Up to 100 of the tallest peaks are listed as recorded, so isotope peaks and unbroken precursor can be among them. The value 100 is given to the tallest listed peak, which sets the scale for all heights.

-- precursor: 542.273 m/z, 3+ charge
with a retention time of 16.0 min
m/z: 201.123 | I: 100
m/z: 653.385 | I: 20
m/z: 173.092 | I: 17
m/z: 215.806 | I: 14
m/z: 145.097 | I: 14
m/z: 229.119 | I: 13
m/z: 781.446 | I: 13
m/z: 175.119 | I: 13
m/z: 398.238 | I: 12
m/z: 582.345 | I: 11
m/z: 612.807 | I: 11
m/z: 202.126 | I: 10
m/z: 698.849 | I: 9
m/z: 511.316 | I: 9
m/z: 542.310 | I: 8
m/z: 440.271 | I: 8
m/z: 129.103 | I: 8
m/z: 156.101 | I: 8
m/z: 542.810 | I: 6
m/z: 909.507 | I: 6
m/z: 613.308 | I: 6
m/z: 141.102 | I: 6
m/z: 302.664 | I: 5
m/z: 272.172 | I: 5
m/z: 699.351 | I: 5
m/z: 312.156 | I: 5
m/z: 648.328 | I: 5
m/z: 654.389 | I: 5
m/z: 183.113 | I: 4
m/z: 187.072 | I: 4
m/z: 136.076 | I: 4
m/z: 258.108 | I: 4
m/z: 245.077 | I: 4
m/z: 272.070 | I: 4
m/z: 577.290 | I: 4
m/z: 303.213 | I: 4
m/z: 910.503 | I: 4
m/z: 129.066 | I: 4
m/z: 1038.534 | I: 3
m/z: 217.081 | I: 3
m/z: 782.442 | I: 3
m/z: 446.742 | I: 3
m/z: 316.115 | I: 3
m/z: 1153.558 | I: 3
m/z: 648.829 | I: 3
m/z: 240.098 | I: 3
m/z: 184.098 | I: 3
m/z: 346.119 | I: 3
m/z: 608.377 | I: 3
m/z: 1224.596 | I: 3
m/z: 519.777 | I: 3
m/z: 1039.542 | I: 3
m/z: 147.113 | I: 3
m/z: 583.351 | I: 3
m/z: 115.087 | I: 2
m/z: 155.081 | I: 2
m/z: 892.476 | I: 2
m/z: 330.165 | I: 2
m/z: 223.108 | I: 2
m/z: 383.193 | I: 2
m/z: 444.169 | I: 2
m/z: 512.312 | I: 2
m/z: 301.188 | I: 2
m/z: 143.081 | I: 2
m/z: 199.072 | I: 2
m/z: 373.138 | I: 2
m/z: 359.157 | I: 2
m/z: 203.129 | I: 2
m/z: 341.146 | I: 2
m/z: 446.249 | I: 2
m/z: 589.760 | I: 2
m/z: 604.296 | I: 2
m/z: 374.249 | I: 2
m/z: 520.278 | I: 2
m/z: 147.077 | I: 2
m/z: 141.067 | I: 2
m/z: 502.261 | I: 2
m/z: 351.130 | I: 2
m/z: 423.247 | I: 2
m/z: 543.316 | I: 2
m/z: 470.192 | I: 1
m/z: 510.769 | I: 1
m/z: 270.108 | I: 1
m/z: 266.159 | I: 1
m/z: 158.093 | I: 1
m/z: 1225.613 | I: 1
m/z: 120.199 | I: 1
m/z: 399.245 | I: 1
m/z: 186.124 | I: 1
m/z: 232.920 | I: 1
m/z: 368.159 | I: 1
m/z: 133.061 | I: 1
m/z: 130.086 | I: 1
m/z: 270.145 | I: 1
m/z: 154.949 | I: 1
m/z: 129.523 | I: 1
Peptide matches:
* DITAADEQQAAAHKR - 0.99
Mods: none | Chemical formula: C66H109N23O25 | Monoisotopic mass: 1623.7965 Da | Share of listed intensity explained: 73% | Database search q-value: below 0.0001 | Observed mass: 1623.797 Da | Residues the ladder does not order: D1-I2
Labelled peaks:
* 115.087 = int(AA-CO)
* 143.081 = int(AA)
* 145.097 = int(TA-CO)
* 155.081 = int(TA-H2O)
* 158.093 = y1-NH3
* 173.092 = int(TA)
* 175.119 = y1
* 187.072 = int(AD)
* 201.123 = a2
* 202.126 = a2 iso1
* 203.129 = a2 iso2
* 217.081 = int(DE-CO)
* 229.119 = b2
* 240.098 = int(EQ-H2O)
* 245.077 = int(DE)
* 258.108 = int(EQ)
* 266.159 = int(HK)
* 303.213 = y2
* 312.156 = b3-H2O
* 316.115 = int(ADE)
* 330.165 = b3
* 359.157 = int(TAAD)
* 373.138 = int(DEQ)
* 383.193 = b4-H2O
* 423.247 = y3-NH3
* 440.271 = y3
* 444.169 = int(ADEQ)
* 446.742 = y8-NH3(2+)
* 510.769 = y9-H2O(2+)
* 511.316 = y4
* 519.777 = y9(2+)
* 520.278 = y9(2+) iso1
* 577.290 = y10(2+)
* 582.345 = y5
* 583.351 = y5 iso1
* 604.296 = y11-NH3(2+)
* 612.807 = y11(2+)
* 613.308 = y11(2+) iso1
* 648.328 = y12(2+)
* 648.829 = y12(2+) iso1
* 653.385 = y6
* 654.389 = y6 iso1
* 698.849 = y13(2+)
* 699.351 = y13(2+) iso1
* 781.446 = y7
* 782.442 = y7 iso1
* 892.476 = y8-NH3
* 909.507 = y8
* 910.503 = y8 iso1
* 1038.534 = y9
* 1039.542 = y9 iso1
* 1153.558 = y10
* 1224.596 = y11

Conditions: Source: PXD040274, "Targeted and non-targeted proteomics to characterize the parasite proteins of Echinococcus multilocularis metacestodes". Source species: Echinococcus multilocularis. Sample details: material: metacestode vesicle tissue; method: nanoLC C18, Q Exactive, data-dependent label-free. Protein digestion was performed with trypsin. These are HCD spectra.